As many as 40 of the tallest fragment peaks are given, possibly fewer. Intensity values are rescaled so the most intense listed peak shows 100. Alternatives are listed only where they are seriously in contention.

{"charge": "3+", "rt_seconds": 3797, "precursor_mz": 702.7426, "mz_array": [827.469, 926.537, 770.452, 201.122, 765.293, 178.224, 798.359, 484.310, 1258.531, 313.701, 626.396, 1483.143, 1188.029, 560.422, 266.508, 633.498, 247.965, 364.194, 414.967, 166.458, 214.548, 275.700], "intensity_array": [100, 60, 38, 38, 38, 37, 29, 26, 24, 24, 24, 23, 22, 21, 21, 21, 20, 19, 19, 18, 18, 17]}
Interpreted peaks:
626.396 → y6
313.701 → y6 2+
770.452 → y8
827.469 → y9
926.537 → y10
201.122 → b2
484.310 → b5
What it could be:
#1 VTGLLVAVC[Carbamidomethyl]APVVGGSPVAALR - 90%
Monoisotopic mass: 2105.2031 Da
Error: +1.4 ppm
Intensity explained: 47%
Backbone bonds with an ion: 6 of 21

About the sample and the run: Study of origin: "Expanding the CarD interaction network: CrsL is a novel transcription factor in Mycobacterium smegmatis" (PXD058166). Origin (species): Mycolicibacterium smegmatis. Conditions of this sample: material: cells; genotype: CarD-FLAG; treatment: anhydrotetracycline induction; dose: 1 ng/mL anhydrotetracycline; time: stationary phase (24 h); medium: Middlebrook 7H9 with 0.2% glycerol and 0.05% Tween 80; extract: anti-FLAG immunoprecipitation eluate. Enzyme: trypsin. Fragment spectra were generated by HCD and measured on Orbitrap Fusion Lumos.